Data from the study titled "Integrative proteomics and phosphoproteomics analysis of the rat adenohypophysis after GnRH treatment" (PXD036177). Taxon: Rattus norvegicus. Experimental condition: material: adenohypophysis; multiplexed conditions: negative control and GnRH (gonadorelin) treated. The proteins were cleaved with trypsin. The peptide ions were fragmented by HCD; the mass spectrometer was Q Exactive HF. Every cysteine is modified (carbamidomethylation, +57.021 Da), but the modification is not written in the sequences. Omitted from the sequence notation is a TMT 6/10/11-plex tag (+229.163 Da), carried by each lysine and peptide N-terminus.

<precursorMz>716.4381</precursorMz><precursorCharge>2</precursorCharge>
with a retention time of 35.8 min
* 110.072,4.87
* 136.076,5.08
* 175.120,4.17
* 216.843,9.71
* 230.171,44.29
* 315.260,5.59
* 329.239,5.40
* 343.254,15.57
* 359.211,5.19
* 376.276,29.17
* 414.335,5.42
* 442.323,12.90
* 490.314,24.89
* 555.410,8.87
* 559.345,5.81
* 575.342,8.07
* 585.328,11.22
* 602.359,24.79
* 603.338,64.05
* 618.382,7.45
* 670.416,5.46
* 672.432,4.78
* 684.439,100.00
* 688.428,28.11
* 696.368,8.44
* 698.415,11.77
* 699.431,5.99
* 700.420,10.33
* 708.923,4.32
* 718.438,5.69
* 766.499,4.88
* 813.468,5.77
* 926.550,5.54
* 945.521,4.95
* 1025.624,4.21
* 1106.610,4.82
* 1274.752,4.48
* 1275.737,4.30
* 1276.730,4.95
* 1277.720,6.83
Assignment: LVLM[Oxidation]QPEK (0.70)
Neutral mass: 1430.862 Da
Fragment ions:
ion	m/z
b4-H2O	684.439
tag ion	230.171
y1	376.276
b1	343.254
b2	442.323
b3	555.410
b5-NH3	813.468
a1	315.260
y6-CH4SO	926.550
a2	414.335
b5-CH4SO	766.499
y7-CH4SO	1025.624